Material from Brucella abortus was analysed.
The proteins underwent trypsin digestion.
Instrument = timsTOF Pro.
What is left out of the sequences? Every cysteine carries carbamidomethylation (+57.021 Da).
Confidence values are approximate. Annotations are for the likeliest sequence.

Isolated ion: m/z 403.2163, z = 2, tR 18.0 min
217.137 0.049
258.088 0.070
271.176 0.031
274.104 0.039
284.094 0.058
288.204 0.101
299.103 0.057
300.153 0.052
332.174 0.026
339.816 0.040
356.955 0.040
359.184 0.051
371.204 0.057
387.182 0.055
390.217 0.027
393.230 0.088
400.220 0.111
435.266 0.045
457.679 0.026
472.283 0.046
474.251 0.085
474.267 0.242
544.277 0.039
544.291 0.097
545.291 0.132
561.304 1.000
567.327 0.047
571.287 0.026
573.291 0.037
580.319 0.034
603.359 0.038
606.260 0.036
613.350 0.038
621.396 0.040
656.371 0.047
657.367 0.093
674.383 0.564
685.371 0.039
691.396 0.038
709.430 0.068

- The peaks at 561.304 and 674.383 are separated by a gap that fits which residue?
  Difference 113.079, in line with leucine or isoleucine (L/I) (residue mass 113.084).

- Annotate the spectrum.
  - 288.204: y2
- 474.267: y4
- 561.304: y5
- 674.383: y6
- 271.176: y2-NH3
- 400.220: y3-NH3
- 544.277: y5-NH3
- 656.371: y6-H2O
- 657.367: y6-NH3
- 217.137: a2
- 274.104: int SGE

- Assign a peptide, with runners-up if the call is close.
  MLSGEIR
Match confidence: high, 99%

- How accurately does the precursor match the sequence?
  A theoretical m/z of 403.2155 puts the error at +2.1 ppm.